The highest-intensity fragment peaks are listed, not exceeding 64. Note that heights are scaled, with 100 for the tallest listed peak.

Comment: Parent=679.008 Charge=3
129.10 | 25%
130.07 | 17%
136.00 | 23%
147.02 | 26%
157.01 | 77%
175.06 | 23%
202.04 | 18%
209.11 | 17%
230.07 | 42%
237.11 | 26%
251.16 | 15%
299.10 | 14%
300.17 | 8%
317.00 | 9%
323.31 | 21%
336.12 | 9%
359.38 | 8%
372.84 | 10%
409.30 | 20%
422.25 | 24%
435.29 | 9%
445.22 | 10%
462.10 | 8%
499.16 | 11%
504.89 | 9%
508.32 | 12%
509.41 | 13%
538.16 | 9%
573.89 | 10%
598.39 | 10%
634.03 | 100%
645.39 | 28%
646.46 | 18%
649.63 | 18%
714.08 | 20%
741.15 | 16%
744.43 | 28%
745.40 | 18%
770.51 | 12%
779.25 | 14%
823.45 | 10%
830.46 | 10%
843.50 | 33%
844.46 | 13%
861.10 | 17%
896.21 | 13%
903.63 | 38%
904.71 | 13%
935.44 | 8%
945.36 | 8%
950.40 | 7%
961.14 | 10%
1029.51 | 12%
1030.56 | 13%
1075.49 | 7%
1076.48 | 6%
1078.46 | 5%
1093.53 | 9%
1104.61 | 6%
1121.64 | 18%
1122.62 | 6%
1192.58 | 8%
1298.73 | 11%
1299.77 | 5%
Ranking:
1. NDSYEKGPDSVVVHVYVK, 0.99
Mods: none | Chemical formula: C91H139N23O30 | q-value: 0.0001 | Protein match: Ubiquitin carboxyl-terminal hydrolase 19 (Usp19, Q3UJD6) | Position in protein: 327-344 | Species: Mus musculus | Precursor neutral mass: 2034.002 Da | Order not fixed by the main ion series: Y4-E5, G7-D9, Y16-V17
Marked peaks: 230.07 is b(2), 903.63 is y(16)^2, 843.50 is y(7), 645.39 is y(5), 744.43 is y(6), 147.02 is y(1), 129.10 is y(1)-H2O, 422.25 is y(7)^2, 136.00 is imm(Y), 323.31 is y(5)^2, 714.08 is y(13)^2, 409.30 is y(3), 202.04 is a(2), 299.10 is b(3)-H2O, 844.46 is y(7) isotope, 1029.51 is y(9), 508.32 is y(4), 1298.73 is y(12), 961.14 is y(17)^2, 573.89 is y(15)^3, 372.84 is y(6)^2, 317.00 is b(3), 1093.53 is b(10), 945.36 is b(17)^2, 462.10 is b(4)-H2O, 1192.58 is b(11), 1075.49 is b(10)-H2O, 1076.48 is b(10)-H2O isotope, 1299.77 is y(12) isotope

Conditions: The sample analysed here came from Mus musculus. The study seeks binding partners of the synaptic protein CTNND2 (delta-catenin) in developing synapses. Synaptic membrane fractions from postnatal day 15 mouse brains were immunoprecipitated with an anti-CTNND2 antibody or control rabbit IgG, and the bound proteins were identified by LC-MS/MS. Sample conditions: strain: Swiss; material: brain synaptic membrane fraction; time: postnatal day 15. Proteins were proteolysed with trypsin. Instrument: Orbitrap Fusion, HCD. MS2 resolution: low (0.5 m/z tolerance).